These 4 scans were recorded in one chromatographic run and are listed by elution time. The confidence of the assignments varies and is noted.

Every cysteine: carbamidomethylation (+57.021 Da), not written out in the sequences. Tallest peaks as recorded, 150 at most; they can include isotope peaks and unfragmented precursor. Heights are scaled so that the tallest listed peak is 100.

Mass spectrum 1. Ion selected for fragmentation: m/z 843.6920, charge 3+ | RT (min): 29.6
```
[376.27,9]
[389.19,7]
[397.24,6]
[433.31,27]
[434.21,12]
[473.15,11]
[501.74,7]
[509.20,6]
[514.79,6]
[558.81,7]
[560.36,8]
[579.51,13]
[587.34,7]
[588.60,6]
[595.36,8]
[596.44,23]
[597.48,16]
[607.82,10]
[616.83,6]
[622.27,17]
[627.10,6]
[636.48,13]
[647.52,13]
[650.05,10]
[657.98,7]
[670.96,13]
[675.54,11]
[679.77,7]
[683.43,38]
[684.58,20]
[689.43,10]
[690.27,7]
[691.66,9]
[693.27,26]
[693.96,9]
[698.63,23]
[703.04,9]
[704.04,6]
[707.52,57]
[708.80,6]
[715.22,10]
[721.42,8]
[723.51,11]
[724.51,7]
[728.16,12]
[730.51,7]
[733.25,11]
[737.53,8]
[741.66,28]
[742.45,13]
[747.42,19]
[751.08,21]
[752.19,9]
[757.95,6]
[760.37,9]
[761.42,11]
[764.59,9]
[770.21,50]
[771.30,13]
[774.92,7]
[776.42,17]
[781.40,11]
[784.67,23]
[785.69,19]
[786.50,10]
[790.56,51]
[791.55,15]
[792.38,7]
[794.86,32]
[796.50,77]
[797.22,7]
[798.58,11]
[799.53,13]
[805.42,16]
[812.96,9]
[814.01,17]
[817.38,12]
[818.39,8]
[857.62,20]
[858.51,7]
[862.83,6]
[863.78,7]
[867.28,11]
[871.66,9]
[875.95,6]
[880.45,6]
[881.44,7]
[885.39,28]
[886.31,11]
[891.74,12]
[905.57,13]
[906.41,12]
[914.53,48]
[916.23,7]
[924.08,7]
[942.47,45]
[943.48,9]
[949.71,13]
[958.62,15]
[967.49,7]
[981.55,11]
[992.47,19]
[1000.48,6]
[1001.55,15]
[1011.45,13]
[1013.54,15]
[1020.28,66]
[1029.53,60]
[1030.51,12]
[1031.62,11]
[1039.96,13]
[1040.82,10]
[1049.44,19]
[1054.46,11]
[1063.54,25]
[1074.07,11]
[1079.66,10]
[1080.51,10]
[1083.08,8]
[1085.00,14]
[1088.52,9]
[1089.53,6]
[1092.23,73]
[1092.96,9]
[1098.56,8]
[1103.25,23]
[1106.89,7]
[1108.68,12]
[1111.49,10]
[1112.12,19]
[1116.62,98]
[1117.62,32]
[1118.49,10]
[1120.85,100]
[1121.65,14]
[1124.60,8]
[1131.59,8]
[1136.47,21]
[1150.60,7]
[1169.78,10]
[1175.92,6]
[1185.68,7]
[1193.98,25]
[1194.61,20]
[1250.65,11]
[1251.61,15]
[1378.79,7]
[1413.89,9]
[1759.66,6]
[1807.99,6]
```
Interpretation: AAFGGSGGRGSSSGGGYSSGS[Formyl]SSYGSGGR (toss-up, 60%) or AAFGGSGGRGSSSGGGYSSGSS[Formyl]SYGSGGR (long shot, 15%) or AAFGGSGGRGSSSGGGYSS[Formyl]GSSSYGSGGR (long shot, 5%)
Too few site-determining ions to place the modification firmly.
Assigned peaks (first sequence):
y26++: 1120.85
y12: 1116.62
y27+++: 796.50
y25++: 1092.23
y23++: 1020.28
y11: 1029.53
b17++: 707.52
a10 or y27-H2O+++: 790.56
y8: 770.21
y10: 942.47
y7: 683.43
y12 isotope: 1117.62
y9: 885.39
y5: 433.31
y24++: 1063.54
y6: 596.44
b14: 1136.47
b18++: 751.08
y7 isotope: 684.58
b12: 992.47
y8 isotope: 771.30
b11: 905.57
y11 isotope: 1030.51
y9 isotope: 886.31
b9: 761.42
b16: 1250.65
b13: 1079.66
y18++: 812.96
y10 isotope: 943.48
b17: 1413.89
y4: 376.27
y12-H2O: 1098.56
b22++: 924.08
b8-H2O: 587.34
y12++: 558.81
b23++: 967.49
b16-H2O++: 616.83
b21: 1759.66
y20-H2O++: 875.95
b21++: 880.45

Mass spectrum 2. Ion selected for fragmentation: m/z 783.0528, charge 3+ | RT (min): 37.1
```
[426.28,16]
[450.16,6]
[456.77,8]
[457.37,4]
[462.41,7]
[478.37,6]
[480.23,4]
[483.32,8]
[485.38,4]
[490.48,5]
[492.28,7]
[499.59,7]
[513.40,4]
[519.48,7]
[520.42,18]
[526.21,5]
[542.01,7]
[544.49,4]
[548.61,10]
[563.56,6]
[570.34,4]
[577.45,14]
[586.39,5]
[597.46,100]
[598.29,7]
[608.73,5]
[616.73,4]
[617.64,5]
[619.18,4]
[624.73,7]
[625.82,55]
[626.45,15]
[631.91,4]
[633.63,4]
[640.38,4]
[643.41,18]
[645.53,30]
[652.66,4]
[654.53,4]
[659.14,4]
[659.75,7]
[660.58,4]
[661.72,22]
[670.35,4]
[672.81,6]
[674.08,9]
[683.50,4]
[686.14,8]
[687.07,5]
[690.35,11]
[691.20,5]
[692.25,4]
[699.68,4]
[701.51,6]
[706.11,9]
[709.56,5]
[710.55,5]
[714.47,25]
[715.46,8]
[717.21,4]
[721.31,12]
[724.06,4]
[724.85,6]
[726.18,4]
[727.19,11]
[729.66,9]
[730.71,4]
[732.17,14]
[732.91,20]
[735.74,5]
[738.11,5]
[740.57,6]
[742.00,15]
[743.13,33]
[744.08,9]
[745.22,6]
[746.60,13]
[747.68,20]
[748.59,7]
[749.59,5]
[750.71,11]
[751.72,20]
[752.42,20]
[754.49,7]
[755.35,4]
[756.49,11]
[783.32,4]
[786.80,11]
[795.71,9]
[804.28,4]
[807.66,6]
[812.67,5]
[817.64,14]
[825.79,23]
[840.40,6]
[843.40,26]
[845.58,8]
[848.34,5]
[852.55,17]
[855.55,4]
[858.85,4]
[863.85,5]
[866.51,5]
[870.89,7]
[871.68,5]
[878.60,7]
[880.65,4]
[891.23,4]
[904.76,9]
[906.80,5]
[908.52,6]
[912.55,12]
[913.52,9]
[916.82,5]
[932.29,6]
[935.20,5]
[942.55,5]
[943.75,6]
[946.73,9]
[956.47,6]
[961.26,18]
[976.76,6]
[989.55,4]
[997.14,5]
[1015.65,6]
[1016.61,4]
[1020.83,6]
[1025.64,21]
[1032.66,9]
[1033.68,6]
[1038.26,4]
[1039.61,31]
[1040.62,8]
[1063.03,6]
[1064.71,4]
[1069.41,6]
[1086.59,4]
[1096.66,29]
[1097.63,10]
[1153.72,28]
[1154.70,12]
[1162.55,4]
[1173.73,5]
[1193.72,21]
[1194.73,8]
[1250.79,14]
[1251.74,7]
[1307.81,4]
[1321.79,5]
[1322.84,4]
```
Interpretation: GGAGGRGEAAAGIAGPGPVEAGCPGPR via the M+1 peak (very likely, 90%)
Assigned peaks:
y12++: 597.46
y13++ or b16++: 625.82
y10: 1039.61
b17-H2O++: 645.53
y11 or b14: 1096.66
b15: 1153.72
y8: 843.40
y7: 714.47
y14++: 661.72
b13: 1025.64
y12: 1193.72
b19++: 752.42
y6: 643.41
y10++: 520.42
b23++: 961.26
b21++: 852.55
y4: 426.28
y18++: 817.64
b15++: 577.45
y13 or b16: 1250.79
y16++: 746.60
b15 isotope: 1154.70
b12: 912.55
a10: 756.49
b12 isotope: 913.52
y12 isotope: 1194.73
y7 isotope: 715.46
y10 isotope: 1040.62
y14: 1321.79
y5: 586.39
y9: 942.55
b11: 855.55
b17: 1307.81
y14 isotope: 1322.84

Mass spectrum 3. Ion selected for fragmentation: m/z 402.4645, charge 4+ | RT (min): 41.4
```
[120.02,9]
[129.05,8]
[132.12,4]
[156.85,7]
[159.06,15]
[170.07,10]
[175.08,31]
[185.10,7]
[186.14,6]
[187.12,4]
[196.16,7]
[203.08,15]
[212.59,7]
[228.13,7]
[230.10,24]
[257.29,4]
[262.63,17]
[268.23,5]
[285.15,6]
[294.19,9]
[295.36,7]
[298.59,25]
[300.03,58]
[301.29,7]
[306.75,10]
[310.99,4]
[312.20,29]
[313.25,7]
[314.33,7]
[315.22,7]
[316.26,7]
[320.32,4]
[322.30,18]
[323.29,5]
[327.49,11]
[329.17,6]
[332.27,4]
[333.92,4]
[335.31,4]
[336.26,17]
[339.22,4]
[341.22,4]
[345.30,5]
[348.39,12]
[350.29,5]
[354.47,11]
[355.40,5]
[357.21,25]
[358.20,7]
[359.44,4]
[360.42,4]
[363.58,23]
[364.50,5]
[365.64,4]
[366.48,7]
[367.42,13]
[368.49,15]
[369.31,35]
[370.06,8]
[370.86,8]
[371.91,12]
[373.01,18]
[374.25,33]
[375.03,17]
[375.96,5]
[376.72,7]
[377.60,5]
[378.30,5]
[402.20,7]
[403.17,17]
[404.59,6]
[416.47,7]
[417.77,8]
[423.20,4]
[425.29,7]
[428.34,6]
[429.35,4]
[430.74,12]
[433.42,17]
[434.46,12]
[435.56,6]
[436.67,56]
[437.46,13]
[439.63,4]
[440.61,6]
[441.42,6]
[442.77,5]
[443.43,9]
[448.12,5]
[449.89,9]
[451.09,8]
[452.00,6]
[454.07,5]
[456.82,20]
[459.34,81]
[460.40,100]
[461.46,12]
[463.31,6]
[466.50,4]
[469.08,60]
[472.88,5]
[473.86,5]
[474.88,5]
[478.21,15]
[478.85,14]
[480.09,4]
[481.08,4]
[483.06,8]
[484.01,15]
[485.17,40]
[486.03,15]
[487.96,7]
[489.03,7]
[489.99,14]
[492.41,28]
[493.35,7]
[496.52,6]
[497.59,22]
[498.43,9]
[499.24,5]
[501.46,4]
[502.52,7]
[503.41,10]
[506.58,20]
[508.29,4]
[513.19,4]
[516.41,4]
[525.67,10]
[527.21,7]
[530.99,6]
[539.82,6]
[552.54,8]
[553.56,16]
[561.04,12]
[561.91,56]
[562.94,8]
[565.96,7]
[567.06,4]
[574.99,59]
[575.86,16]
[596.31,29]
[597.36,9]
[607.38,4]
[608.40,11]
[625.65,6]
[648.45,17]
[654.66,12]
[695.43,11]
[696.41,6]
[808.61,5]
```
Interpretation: [Formyl]-RDGKWQIVHFHR (very likely, 85%)
Assigned peaks:
y3: 459.34
y7++: 469.08
b9++: 574.99
b2: 300.03
y10+++: 436.67
y8++: 561.91
b4: 485.17
y1: 175.08
y4: 596.31
y2: 312.20
b3: 357.21
b7++: 456.82
b8++: 506.58
b5++: 336.26
b10++: 648.45
imm(W): 159.06
b4 isotope: 486.03
y10++: 654.66
y5: 695.43
imm(F): 120.02
y4 isotope: 597.36
y2-H2O: 294.19
b1: 185.10
b3 isotope: 358.20
y5 isotope: 696.41

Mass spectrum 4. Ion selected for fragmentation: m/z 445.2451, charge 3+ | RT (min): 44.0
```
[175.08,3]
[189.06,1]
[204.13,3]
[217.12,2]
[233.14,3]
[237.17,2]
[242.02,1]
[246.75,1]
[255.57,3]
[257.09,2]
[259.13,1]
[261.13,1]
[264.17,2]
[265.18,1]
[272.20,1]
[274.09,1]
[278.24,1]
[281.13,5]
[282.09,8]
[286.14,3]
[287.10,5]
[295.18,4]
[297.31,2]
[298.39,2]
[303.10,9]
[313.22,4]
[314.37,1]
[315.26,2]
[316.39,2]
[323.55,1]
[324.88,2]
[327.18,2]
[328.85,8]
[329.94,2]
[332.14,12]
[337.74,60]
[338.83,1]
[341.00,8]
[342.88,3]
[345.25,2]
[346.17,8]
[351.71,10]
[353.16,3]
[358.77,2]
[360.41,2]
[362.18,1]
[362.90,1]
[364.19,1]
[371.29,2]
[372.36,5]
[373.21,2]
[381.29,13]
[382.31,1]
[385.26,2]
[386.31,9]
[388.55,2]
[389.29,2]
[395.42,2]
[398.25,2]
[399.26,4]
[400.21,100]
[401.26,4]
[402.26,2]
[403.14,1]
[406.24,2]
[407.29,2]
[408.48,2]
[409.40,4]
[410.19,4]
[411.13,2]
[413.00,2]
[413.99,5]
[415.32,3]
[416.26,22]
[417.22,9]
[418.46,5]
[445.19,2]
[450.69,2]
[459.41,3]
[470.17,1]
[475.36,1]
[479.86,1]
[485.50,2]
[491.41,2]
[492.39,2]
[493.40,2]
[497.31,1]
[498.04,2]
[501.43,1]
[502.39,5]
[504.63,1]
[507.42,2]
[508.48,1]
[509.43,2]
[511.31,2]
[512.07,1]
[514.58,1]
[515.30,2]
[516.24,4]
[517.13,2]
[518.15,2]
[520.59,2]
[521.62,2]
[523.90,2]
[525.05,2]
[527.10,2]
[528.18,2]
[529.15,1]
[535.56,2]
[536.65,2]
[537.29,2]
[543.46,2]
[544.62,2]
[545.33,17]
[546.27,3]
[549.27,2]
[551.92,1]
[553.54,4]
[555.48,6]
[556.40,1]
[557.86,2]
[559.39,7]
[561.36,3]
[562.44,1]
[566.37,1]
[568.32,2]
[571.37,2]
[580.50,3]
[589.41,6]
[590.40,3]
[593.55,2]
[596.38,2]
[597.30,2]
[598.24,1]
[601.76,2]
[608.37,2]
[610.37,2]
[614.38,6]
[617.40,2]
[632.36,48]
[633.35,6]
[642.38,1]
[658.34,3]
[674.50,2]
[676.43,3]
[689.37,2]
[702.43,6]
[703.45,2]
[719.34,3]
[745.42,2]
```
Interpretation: [Formyl]-RKEFLSELQR (likely, 65%) or RK[Formyl]EFLSELQR (long shot, 15%)
Too few site-determining ions to place the modification firmly.
Assigned peaks (first sequence):
y5: 632.36
y3: 416.26
y4: 545.33
b5++: 351.71
y2: 303.10
b6-H2O++: 386.31
b4: 589.41
b5: 702.43
y5 isotope: 633.35
b2: 313.22
y1: 175.08
y4 isotope: 546.27
b4 isotope: 590.40
b5 isotope: 703.45

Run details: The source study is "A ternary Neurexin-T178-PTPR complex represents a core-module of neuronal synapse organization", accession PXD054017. Species in the dataset: Mus musculus and Rattus norvegicus. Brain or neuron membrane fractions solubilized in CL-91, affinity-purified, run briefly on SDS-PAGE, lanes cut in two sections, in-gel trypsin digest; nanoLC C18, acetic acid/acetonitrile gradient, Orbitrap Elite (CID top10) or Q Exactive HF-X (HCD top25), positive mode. Conditions of this sample: material: brain membrane fraction; treatment: affinity purification with anti-RTN4R; method: Orbitrap Elite, CID top10. Digest: trypsin. Low-resolution MS/MS; allow 0.5 m/z on fragment masses.